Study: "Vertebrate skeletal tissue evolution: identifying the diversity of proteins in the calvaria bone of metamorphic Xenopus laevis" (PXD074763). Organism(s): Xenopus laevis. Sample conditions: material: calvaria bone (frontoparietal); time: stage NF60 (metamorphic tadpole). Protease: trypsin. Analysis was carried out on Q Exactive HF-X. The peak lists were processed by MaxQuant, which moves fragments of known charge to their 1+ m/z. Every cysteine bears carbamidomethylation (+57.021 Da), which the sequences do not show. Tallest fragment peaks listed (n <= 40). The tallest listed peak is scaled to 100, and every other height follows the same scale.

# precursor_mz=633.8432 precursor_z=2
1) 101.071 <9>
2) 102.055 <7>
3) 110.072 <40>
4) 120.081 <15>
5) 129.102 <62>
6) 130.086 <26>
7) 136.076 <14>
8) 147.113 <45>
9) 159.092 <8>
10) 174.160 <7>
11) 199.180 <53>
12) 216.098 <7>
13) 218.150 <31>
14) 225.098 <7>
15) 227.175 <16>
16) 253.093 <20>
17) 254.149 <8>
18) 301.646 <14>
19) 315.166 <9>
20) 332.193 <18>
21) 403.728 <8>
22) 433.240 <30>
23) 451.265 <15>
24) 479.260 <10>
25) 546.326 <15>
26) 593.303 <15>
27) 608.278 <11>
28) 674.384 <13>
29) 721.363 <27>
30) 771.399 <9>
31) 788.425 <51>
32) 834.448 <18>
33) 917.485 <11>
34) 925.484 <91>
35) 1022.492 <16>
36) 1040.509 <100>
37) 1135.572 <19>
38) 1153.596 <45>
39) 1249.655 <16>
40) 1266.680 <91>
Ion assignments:
147.113: y1 +K
218.150: y2 +A
332.193: y3 +N
433.240: y4 +T
546.326: y5 +L
674.384: y6 +Q
788.425: y7 +N
925.484: y8 +H
1040.509: y9 +D
1153.596: y10 +L
227.175: b2 +IL
479.260: b4 +DH
593.303: b5 +N
721.363: b6 +Q
834.448: b7 +L
129.102: y1-18
130.086: y1-17
315.166: y3-17
771.399: y7-17
1022.492: y9-18
917.485: b8-18
199.180: a2
451.265: a4
1266.680: precursor
216.098: int TN
225.098: int DH-28
253.093: int DH
101.071: immonium Q
110.072: immonium H
Putative peptide: ILDHNQLTNAK
Probability: 99%
PTMs: none
Elemental formula: C54H91N17O18
Bond coverage: 10 of 10
Protein match: Lumican (lum.S, A0A974DB16)
Organism: Xenopus laevis
Observed mass: 1265.672 Da
Cleavage: one end was not made by the enzyme
Stretches of unproven order: none